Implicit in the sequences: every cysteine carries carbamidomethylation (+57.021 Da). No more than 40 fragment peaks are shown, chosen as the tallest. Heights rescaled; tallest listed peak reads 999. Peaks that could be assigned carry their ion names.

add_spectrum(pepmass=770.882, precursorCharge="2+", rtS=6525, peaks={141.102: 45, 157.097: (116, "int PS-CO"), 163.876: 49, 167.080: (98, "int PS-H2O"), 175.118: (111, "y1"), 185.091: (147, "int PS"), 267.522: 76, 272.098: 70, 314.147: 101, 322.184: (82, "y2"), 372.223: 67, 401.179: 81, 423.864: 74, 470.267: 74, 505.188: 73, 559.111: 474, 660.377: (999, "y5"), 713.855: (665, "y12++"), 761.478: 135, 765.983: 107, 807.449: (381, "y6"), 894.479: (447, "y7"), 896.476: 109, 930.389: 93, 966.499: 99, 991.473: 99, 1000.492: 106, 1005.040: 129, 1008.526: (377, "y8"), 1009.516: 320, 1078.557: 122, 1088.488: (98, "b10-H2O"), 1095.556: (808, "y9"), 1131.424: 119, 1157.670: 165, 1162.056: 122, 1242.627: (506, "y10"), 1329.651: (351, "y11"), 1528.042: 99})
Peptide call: (carb)-APSFSNSFPQIFR
Certainty: 99%
Formula: C71H101N19O20; Calculated monoisotopic mass: 1539.7470 Da; Intensity explained: 63%; Protein: Tryptophan--tRNA ligase, cytoplasmic (WARS1, P23381); Location: 286-298; Taxon: Homo sapiens; Precursor neutral mass: 1539.749 Da; Order not shown by the fragments: P9-I11

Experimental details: Sampled organism(s): Homo sapiens. Experimental condition: strain: NB4; material: cells; medium: RPMI-1640; method: label-free nanoLC-MS/MS, Q Exactive, Top10 HCD. Spectra were acquired by HCD fragmentation.